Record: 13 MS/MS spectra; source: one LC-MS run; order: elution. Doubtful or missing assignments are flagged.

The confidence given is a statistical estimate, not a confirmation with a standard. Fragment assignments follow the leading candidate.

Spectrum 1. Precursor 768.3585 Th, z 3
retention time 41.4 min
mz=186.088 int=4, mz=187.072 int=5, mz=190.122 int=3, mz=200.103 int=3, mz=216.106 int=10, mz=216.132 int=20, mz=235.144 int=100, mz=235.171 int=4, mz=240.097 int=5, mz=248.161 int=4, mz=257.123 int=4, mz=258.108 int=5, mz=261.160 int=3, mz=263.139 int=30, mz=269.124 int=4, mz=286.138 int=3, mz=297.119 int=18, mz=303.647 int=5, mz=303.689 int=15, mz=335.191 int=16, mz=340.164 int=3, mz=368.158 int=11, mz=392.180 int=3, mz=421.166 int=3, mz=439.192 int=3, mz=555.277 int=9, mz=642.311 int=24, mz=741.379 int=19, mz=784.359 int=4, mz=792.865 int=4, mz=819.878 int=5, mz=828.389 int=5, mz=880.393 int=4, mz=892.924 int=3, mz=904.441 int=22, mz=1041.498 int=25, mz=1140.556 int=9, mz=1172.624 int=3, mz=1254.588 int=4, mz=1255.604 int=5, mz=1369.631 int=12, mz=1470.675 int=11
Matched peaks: [(248.16, "y(2) +TK"), (335.19, "y(3) +S"), (555.28, "y(5) +GY"), (642.31, "y(6) +S"), (741.38, "y(7) +V"), (904.44, "y(8) +Y"), (1041.50, "y(9) +H"), (1140.56, "y(10) +V"), (1255.60, "y(11) +N[+0.9840]"), (1369.63, "y(12) +N"), (1470.68, "y(13) +T"), (792.87, "y(14)++ +N"), (828.39, "y(15)++ +A"), (263.14, "b(2) +YV"), (392.18, "b(3) +E"), (784.36, "y(14)-NH3++"), (819.88, "y(15)-NH3++"), (235.14, "a(2)"), (186.09, "AN internal"), (187.07, "EG internal"), (200.10, "AGA internal"), (240.10, "EGA-H2O internal"), (257.12, "AAN internal"), (258.11, "EGA internal"), (286.14, "VEG internal")]
Putative IDs:
#1 YVEGAGAANTNN[+0.9840]VHYVSGYSTK [80%]
#2 YVEGAGAANTN[+0.9840]NVHYVSGYSTK [15%]

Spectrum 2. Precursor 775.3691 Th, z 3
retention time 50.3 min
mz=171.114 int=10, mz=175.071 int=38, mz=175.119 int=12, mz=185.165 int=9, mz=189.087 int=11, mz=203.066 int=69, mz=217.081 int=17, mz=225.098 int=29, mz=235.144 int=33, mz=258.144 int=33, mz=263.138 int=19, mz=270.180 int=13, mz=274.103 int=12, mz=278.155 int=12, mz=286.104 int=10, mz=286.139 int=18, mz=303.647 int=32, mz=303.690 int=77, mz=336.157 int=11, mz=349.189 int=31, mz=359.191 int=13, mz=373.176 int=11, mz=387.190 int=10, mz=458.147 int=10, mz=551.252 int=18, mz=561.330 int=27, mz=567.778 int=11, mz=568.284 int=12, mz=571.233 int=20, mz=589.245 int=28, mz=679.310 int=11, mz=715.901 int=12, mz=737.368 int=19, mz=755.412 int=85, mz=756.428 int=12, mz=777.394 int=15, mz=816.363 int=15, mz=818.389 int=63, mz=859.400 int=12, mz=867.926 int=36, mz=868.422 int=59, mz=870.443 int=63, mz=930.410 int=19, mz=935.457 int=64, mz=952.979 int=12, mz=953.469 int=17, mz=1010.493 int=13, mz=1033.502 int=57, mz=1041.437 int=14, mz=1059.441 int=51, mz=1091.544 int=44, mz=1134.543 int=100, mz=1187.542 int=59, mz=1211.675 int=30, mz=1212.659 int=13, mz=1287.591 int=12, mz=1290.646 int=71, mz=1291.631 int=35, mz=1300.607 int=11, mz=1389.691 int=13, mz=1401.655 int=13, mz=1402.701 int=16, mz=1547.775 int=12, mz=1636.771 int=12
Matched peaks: [(278.16, "y(2) +MK"), (349.19, "y(3) +A"), (551.25, "y(5) +SD"), (679.31, "y(6) +Q"), (816.36, "y(7) +H"), (930.41, "y(8) +N"), (1059.44, "y(9) +E"), (1187.54, "y(10) +K"), (1300.61, "y(11) +I"), (1401.66, "y(12) +T"), (818.39, "y(14)++ +YA"), (867.93, "y(15)++ +V"), (952.98, "y(17)++ +GL"), (1010.49, "y(18)++ +D"), (203.07, "b(2) +SD"), (589.25, "b(6)"), (1041.44, "y(9)-H2O"), (859.40, "y(15)-NH3++"), (286.10, "b(3)-H2O"), (458.15, "b(5)-H2O"), (571.23, "b(6)-H2O"), (175.07, "a(2)"), (270.18, "GLV internal"), (274.10, "TDG internal"), (286.14, "DGL internal"), (336.16, "YAT internal"), (868.42, "y(15)++ iso1")]
Putative IDs:
#1 SDTDGLVYATIKENHQSDAMK via the M+1 peak [99%]

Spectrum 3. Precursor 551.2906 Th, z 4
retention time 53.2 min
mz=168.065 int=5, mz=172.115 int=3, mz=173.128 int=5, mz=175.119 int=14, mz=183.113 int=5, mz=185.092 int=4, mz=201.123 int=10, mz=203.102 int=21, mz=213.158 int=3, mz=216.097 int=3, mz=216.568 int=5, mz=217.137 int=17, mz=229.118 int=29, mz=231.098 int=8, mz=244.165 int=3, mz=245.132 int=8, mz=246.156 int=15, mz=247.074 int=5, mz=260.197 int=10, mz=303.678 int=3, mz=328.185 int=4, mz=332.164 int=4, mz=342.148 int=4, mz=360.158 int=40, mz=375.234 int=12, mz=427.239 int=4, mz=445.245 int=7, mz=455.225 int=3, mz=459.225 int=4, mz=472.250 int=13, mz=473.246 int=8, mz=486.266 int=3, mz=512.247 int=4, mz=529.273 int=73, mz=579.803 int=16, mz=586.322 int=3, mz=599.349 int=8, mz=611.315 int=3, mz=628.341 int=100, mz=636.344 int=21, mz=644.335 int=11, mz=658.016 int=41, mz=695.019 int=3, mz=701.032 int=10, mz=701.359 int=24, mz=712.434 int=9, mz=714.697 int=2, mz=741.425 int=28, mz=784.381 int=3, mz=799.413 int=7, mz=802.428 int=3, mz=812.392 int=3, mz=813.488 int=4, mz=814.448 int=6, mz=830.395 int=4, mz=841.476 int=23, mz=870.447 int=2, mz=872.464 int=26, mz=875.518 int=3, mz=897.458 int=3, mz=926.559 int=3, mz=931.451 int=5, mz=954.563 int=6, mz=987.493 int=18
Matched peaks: [(175.12, "y(1) +R"), (375.23, "y(3) +TV"), (644.34, "y(6) +PGD"), (579.80, "y(10)++"), (636.34, "y(11)++ +I"), (586.32, "y(15)+++"), (658.02, "y(17)+++ +SQ"), (701.03, "y(18)+++ +E"), (231.10, "b(2) +TE"), (931.45, "b(8)"), (472.25, "y(4)-H2O"), (529.27, "y(5)-H2O"), (203.10, "a(2)"), (486.27, "LRTD internal")]
Putative IDs:
#1 TESQLRTDIPNFRPGDTVR [85%]

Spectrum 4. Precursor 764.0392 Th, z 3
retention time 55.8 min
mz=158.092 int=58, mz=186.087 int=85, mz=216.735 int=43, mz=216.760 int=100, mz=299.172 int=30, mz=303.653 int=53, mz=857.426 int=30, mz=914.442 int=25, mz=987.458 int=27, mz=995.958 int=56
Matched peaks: [(914.44, "y(16)++"), (995.96, "y(17)++ +Y"), (186.09, "b(2) +NA"), (299.17, "b(3) +I"), (987.46, "y(17)-NH3++"), (158.09, "a(2)")]
Putative IDs:
#1 NAIYDNGNKVLSYYGNDGRR via the M+1 peak [60%]

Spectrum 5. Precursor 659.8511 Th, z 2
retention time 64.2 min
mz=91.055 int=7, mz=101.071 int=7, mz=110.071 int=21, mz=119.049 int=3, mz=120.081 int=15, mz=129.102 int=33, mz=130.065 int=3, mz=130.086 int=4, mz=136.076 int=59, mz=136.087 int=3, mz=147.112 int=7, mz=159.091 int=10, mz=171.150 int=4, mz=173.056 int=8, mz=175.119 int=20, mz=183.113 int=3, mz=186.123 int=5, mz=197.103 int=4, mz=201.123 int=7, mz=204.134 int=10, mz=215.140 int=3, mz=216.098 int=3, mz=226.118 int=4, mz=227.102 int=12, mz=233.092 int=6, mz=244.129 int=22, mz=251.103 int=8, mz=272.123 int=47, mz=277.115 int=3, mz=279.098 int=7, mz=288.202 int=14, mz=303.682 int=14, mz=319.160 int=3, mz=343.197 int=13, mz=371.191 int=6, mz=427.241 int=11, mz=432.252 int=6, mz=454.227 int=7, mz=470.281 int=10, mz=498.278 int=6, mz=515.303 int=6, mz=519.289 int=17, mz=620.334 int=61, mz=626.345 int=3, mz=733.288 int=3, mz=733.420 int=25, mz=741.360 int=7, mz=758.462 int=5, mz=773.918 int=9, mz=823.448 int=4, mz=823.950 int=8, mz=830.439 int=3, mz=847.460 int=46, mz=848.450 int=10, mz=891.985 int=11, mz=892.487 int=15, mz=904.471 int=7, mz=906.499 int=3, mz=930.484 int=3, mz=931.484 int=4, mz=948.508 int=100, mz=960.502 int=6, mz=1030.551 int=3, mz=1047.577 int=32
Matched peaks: [(175.12, "y(1) +R"), (288.20, "y(2) +L"), (432.25, "y(4) +SG"), (519.29, "y(5) +S"), (620.33, "y(6) +T"), (733.42, "y(7) +I"), (847.46, "y(8) +N"), (948.51, "y(9) +T"), (1047.58, "y(10) +V"), (173.06, "b(2) +N[+0.9840]G"), (272.12, "b(3) +V"), (371.19, "b(4) +V"), (830.44, "y(8)-NH3"), (931.48, "y(9)-NH3"), (1030.55, "y(10)-NH3"), (454.23, "b(5)-H2O"), (244.13, "a(3)"), (343.20, "a(4)"), (183.11, "VT-H2O internal"), (201.12, "VT internal"), (215.14, "IT internal"), (216.10, "TN internal")]
Putative IDs:
#1 N[+0.9840]GVVTNITSSGLR [98%]

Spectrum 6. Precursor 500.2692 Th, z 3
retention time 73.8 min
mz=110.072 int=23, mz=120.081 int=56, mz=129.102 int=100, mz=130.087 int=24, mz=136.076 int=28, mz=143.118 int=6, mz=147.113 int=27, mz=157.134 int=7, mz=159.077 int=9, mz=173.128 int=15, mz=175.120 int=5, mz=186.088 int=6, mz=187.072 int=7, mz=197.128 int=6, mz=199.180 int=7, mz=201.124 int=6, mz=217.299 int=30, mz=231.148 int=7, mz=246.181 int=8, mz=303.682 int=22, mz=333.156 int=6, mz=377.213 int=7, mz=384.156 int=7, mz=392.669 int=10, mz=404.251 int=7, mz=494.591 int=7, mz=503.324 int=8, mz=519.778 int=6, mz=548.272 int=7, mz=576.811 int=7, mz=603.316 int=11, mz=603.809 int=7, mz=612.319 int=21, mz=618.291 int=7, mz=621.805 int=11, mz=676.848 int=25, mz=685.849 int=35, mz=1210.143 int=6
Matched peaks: [(147.11, "y(1) +K"), (246.18, "y(2) +V"), (404.25, "y(4) +AS"), (503.32, "y(5) +V"), (519.78, "y(10)++"), (612.32, "y(12)++ +AN"), (685.85, "y(13)++ +F"), (392.67, "b(7)++"), (548.27, "b(10)++ +VIV"), (676.85, "b(13)++ +ASV"), (129.10, "y(1)-H2O"), (130.09, "y(1)-NH3"), (603.32, "y(12)-H2O++"), (603.81, "y(12)-NH3++"), (384.16, "b(7)-NH3++"), (494.59, "precursor-NH3+++"), (159.08, "AS internal"), (186.09, "AN internal"), (333.16, "FAN internal"), (120.08, "Imm-F")]
Putative IDs:
#1 KFANIGDVIVASVK and a calcium ion in place of two protons (+37.947 Da), position not fixed by the fragments [90%]

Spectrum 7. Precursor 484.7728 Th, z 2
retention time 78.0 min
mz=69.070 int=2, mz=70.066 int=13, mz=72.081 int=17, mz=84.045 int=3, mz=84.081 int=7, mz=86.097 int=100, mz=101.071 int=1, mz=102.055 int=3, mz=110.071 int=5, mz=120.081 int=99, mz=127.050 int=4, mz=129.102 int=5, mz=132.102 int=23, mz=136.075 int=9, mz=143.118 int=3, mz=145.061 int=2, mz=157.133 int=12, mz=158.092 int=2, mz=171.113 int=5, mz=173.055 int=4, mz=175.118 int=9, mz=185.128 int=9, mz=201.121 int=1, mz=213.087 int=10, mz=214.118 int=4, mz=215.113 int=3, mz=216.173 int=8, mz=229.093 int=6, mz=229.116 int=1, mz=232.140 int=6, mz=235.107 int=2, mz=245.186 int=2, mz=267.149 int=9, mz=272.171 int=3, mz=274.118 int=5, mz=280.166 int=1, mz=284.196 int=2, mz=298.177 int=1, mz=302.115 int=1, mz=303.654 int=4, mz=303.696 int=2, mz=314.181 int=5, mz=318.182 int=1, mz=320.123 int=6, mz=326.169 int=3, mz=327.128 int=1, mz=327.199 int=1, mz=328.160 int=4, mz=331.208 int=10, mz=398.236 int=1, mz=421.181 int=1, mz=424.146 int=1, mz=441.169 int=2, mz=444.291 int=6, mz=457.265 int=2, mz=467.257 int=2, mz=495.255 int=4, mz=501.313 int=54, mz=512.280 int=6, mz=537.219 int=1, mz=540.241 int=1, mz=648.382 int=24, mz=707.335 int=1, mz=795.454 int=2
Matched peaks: [(132.10, "y(1) +L"), (245.19, "y(2) +I"), (457.27, "y(4) +PD"), (185.13, "b(2) +AL"), (284.20, "b(3) +V"), (398.24, "b(4) +N"), (512.28, "b(5) +N"), (495.26, "b(5)-NH3"), (707.34, "b(7)-NH3"), (157.13, "a(2)"), (326.17, "PDI internal"), (327.13, "NPD internal"), (327.20, "LVN internal"), (328.16, "VNN internal"), (441.17, "NNPD internal"), (70.07, "Imm-P"), (72.08, "Imm-V"), (86.10, "Imm-L/I")]
Putative IDs:
#1 ALVNNPDIL [80%]

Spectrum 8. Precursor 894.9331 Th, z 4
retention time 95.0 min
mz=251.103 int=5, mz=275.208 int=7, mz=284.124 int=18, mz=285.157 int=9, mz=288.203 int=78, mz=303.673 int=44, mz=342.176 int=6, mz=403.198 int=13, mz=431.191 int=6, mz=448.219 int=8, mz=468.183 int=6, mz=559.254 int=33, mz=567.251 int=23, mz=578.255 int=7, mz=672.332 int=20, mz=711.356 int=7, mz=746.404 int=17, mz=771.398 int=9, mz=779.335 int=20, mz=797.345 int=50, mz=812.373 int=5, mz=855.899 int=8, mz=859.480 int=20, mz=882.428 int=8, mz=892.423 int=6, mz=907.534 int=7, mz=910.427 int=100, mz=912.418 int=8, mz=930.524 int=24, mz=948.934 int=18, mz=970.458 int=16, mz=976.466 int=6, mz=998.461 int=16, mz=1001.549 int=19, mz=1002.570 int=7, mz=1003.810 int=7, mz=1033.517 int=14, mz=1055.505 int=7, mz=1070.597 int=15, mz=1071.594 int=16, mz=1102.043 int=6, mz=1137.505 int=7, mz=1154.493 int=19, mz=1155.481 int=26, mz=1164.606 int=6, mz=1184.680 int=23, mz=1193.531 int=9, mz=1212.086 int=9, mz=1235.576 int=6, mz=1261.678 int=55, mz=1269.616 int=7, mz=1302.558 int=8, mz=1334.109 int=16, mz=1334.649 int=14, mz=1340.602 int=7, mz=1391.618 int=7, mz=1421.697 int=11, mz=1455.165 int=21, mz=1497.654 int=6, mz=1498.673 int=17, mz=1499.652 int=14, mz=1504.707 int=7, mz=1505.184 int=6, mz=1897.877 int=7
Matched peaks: [(288.20, "y(2) +IR"), (1033.52, "y(18)++"), (1102.04, "y(19)++ +H"), (1212.09, "y(21)++ +GY"), (1269.62, "y(22)++ +D"), (1334.11, "y(23)++ +E"), (1455.17, "y(26)++ +GAN"), (970.46, "y(26)+++"), (1504.71, "y(27)++ +V"), (285.16, "b(3) +NIG"), (1137.51, "b(12)-NH3")]
Putative IDs:
#1 NIGNAVVGANEDGYHLTGVN[+0.9840]PERDFEAAYVDIR [35%]

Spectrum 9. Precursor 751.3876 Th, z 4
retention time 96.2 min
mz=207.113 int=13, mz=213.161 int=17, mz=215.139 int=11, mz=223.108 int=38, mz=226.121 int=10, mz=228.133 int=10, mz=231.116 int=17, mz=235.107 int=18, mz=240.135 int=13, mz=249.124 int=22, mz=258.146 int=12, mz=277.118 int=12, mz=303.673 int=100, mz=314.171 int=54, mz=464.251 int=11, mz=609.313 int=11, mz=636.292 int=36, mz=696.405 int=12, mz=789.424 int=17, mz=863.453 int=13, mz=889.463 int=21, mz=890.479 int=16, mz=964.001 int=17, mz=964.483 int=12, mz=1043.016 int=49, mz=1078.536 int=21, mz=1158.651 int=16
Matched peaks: [(609.31, "y(5)"), (696.41, "y(12)++"), (789.42, "y(14)++ +AN[+0.9840]"), (964.00, "y(17)++ +SDF"), (1043.02, "y(19)++ +GT"), (1078.54, "y(20)++ +A"), (314.17, "b(3) +IAE"), (258.15, "y(2)-H2O")]
Putative IDs:
#1 IAEIGISYAGTSDFAN[+0.9840]GLKDKLQAYVEK [80%]

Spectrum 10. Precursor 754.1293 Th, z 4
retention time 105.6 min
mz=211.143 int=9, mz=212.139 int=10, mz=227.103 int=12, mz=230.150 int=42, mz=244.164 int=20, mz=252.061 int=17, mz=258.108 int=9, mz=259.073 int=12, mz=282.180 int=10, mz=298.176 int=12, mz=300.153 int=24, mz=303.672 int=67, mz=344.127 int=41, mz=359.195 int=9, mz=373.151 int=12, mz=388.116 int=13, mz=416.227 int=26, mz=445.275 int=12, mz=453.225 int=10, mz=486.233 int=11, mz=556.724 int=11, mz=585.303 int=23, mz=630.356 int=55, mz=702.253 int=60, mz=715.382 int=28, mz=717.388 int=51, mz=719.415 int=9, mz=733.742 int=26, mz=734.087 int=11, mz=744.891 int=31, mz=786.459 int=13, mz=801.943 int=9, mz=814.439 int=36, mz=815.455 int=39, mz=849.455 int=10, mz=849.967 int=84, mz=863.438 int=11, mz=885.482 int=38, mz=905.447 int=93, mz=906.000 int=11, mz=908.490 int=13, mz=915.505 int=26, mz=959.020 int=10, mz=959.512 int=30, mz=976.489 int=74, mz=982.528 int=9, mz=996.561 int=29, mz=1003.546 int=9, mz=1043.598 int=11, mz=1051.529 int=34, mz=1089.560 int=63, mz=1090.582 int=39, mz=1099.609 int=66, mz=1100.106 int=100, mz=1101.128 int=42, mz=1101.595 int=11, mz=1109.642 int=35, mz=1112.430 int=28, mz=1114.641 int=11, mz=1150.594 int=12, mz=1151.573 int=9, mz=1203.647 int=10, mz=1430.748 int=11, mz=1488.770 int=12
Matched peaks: [(445.28, "y(4)"), (786.46, "y(7) +EVL"), (915.51, "y(8) +E"), (1043.60, "y(9) +K"), (1114.64, "y(10) +A"), (1488.77, "y(14)"), (744.89, "y(14)++"), (849.97, "y(16)++ +PL"), (885.48, "y(17)++ +A"), (702.25, "b(6)"), (1112.43, "b(10)-H2O")]
Putative IDs:
#1 WGDPMDPETTLAPLSSAEAKEEVLGQIK via the M+1 peak [90%]

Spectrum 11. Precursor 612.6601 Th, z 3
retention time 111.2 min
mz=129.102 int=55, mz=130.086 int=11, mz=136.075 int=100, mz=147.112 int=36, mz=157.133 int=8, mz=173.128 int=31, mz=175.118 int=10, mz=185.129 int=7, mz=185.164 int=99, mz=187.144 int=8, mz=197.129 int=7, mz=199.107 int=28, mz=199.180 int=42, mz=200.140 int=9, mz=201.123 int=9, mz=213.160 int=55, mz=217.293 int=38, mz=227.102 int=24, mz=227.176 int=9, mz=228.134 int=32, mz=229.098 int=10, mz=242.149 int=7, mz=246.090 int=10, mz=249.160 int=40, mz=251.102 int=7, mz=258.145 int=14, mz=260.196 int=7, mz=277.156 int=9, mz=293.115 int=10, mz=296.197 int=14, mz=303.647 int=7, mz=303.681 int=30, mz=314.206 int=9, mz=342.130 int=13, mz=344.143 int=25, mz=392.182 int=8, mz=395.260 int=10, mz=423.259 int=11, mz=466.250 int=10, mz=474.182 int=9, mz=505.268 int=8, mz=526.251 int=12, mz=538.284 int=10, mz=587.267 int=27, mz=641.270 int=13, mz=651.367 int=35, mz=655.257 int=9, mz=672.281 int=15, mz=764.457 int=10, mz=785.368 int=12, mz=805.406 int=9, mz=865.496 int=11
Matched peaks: [(147.11, "y(1) +K"), (260.20, "y(2) +L"), (423.26, "y(3) +Y"), (538.28, "y(4) +D"), (651.37, "y(5) +L"), (764.46, "y(6) +L"), (865.50, "y(7) +T"), (213.16, "b(2) +LV"), (314.21, "b(3) +T"), (129.10, "y(1)-H2O"), (130.09, "y(1)-NH3"), (296.20, "b(3)-H2O"), (395.26, "b(4)-H2O"), (185.16, "a(2)"), (342.13, "PED internal"), (392.18, "LDY internal"), (505.27, "LLDY internal"), (136.08, "Imm-Y")]
Putative IDs:
#1 LVTVPEDSETLLDYLK via the M+1 peak [99%]

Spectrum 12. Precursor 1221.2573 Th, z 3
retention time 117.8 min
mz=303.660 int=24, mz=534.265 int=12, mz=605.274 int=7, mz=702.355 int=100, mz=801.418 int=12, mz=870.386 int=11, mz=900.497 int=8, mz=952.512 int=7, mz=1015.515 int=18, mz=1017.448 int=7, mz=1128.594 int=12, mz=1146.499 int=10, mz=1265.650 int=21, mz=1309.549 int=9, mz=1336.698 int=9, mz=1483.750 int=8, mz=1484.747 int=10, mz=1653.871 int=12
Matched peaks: [(534.27, "y(5)"), (702.36, "y(7) +PA"), (801.42, "y(8) +V"), (900.50, "y(9) +V"), (1015.52, "y(10) +D"), (1128.59, "y(11) +L"), (1265.65, "y(12) +H"), (1336.70, "y(13) +A"), (1483.75, "y(14) +F"), (1653.87, "y(16) +GI"), (605.27, "b(5)"), (870.39, "b(8) +AGH"), (1017.45, "b(9) +F"), (1146.50, "b(10) +E"), (1309.55, "b(11) +Y"), (1484.75, "y(14) iso1")]
Putative IDs:
#1 NVNNYAGHFEYGQGDEVLGIFAHLDVVPAGSGWK via the M+1 peak [90%]

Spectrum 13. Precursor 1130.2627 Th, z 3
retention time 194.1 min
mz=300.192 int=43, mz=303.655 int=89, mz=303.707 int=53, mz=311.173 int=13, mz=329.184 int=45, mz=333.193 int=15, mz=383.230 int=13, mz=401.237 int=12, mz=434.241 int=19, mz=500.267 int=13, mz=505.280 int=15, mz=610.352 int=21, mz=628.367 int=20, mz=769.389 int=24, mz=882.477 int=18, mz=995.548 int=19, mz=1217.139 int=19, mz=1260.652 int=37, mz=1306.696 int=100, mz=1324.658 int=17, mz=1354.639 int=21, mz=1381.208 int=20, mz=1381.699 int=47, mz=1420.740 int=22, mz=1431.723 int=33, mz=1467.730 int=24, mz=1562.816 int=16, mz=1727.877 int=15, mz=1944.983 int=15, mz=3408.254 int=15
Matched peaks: [(333.19, "y(2) +WK"), (434.24, "y(3) +T"), (505.28, "y(4) +A"), (769.39, "y(6) +TY"), (882.48, "y(7) +L"), (995.55, "y(8) +I"), (1306.70, "y(11) +PVD"), (1420.74, "y(12) +N"), (1562.82, "y(14) +AA"), (1324.66, "y(24)++"), (1381.21, "y(25)++ +I"), (300.19, "b(3) +SIV"), (401.24, "b(4) +T"), (628.37, "b(6) +QV"), (1354.64, "b(13)"), (1467.73, "b(14) +I"), (1727.88, "b(16) +FL"), (383.23, "b(4)-H2O"), (610.35, "b(6)-H2O"), (311.17, "NPV internal"), (1381.70, "y(25)++ iso1")]
Putative IDs:
#1 SIVTQVIESGFNGIFLVAANPVDILTYATWK, carrying a sodium ion in place of a proton (+21.982 Da) at an undetermined site [90%]

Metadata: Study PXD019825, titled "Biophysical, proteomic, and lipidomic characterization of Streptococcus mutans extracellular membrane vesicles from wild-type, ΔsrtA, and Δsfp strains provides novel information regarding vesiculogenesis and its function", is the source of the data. Source species: Streptococcus mutans serotype C. Streptococcus mutans wild type and deletion mutants of sortase A and the 4'-phosphopantetheinyl transferase Sfp were compared. These runs are the proteomes of cytoplasmic membrane preparations from each strain. The design tests how the gene deletions change the membrane proteome. Sample details: material: cytoplasmic membrane; medium: Terleckyj defined medium; genotype: wild type. Cleaved with trypsin. The measurements were made on Q Exactive HF.